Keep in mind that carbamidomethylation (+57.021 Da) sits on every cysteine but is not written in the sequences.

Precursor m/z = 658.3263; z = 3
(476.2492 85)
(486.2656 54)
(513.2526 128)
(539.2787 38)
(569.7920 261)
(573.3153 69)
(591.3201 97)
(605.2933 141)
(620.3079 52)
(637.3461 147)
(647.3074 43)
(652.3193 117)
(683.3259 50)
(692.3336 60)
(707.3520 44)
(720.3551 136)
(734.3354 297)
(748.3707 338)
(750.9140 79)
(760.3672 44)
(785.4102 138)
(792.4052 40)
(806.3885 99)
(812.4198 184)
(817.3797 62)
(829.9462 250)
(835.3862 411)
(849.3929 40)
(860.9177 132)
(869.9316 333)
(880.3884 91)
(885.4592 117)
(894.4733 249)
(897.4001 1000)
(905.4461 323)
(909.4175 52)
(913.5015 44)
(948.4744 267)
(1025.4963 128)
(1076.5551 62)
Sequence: YADKLEDLKYEENTNK, probability 99%
Precursor mass error: +7.4 ppm | Intensity explained: 73% | Cleavages seen: 13 of 15 | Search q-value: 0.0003 | Neutral mass: 1971.957 Da | Order not shown by the fragments: T14-K16
Ion assignments: 897.4001 [y7] | 835.3862 [b7] | 748.3707 [y12^2] | 869.9316 [y14^2] | 905.4461 [y15^2] | 734.3354 [y6] | 948.4744 [b8] | 569.7920 [y9^2] | 812.4198 [y13^2] | 605.2933 [y5] | 720.3551 [b6] | 860.9177 [y14-H2O^2] | 1025.4963 [y8] | 513.2526 [y8^2] | 652.3193 [precursor-H2O^3] | 806.3885 [b13^2] | 591.3201 [b5] | 476.2492 [y4] | 817.3797 [b7-H2O] | 1076.5551 [b9]

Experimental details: Sample species: Arabidopsis thaliana. Sample conditions: strain: Col-0; time: 2.5 weeks growth; medium: soil, 16 hour photoperiod. The proteins underwent trypsin digestion. Instrument of acquisition: Q Exactive.